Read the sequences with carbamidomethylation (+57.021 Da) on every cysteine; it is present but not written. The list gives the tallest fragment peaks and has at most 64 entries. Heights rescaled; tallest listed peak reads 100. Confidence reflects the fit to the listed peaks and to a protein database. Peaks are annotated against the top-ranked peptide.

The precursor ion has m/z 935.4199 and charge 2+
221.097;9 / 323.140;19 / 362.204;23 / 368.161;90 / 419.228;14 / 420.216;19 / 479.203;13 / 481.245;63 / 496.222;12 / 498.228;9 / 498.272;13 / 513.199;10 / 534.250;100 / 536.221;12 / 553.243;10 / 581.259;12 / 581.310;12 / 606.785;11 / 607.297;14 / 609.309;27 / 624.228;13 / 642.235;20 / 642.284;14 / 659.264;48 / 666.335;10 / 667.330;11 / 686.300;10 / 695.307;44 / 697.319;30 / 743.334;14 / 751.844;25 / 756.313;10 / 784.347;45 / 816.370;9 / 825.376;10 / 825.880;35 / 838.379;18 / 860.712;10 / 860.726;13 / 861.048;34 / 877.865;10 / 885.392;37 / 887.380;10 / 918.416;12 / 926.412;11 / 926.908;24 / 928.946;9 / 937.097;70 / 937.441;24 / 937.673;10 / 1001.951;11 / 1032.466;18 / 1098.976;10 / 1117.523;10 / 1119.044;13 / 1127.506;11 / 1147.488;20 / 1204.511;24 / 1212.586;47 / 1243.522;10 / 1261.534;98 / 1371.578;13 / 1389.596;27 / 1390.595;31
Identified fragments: 362.204 (y4), 368.161 (b3), 419.228 (y5), 481.245 (b4), 534.250 (y6), 581.310 (a5), 609.309 (b5), 666.335 (b6), 686.300 (y14-H2O++), 695.307 (y14++), 697.319 (y7), 743.334 (y15-NH3++), 751.844 (y15++), 784.347 (y8), 816.370 (y16-H2O++), 825.376 (y16++), 838.379 (b8), 885.392 (y9), 926.412 (p-H2O++), 926.908 (p-NH3++), 1032.466 (y10), 1147.488 (y11), 1204.511 (y12), 1243.522 (y13-H2O), 1261.534 (y13), 1371.578 (y14-H2O), 1389.596 (y14), 1390.595 (y14 M+1)
Candidate: GYFLQGGDFTSYN[+0.9840]GTGGK (confidence 0.98)
PTMs: deamidation on N13
Monoisotopic mass: 1868.8217 Da
Matched intensity: 58%
Cleavages seen: 13 of 17
Neutral mass: 1868.825 Da
Residues the ladder does not order: G1-Y2, T15-K18

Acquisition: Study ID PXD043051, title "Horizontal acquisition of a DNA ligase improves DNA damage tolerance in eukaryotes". Organism(s): Adineta vaga. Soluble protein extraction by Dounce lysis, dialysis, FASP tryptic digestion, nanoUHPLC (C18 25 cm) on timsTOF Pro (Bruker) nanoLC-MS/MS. Experimental condition: material: whole animal soluble protein extract. Protein cleavage by trypsin. Mass spectrometer: timsTOF Pro.